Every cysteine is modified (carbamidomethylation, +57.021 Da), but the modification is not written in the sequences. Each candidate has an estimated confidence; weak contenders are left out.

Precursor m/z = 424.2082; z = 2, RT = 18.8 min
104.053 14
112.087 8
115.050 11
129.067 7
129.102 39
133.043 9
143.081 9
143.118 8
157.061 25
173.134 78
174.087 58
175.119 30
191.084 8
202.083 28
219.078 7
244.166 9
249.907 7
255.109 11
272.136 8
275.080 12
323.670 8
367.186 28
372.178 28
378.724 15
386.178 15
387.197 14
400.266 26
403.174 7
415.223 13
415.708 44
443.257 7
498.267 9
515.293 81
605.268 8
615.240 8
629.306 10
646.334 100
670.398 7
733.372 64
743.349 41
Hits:
#1 NSMDRPK - near certain, 99%
Modifications: none
Elemental formula: C33H58N12O12S
Monoisotopic mass: 846.4018 Da
Explained intensity: 56%
Backbone bonds with an ion: 5 of 6
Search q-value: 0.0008
Observed mass: 846.402 Da
Order taken from the database: P6-K7
What each peak is: 244.166 [y2+]; 400.266 [y3+]; 515.293 [y4+]; 646.334 [y5+]; 323.670 [y5++]; 733.372 [y6+]; 367.186 [y6++]; 202.083 [b2+]; 129.102 [y1-H2O+]; 498.267 [y4-NH3+]; 629.306 [y5-NH3+]; 174.087 [a2+]; 191.084 [internal SM-CO]; 219.078 [internal SM]; 272.136 [internal DR]; 403.174 [internal MDR]; 104.053 [imm. M]; 112.087 [imm. R-NH3]

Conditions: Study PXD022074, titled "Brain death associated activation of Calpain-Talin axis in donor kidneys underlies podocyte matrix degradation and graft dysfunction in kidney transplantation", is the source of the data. Sample: Homo sapiens. Conditions of this sample: run type: fraction series; material: kidney cortex biopsy, pooled; fraction: gel slice 08. The enzyme used for digestion was trypsin. Note that the instrument was Q Exactive HF.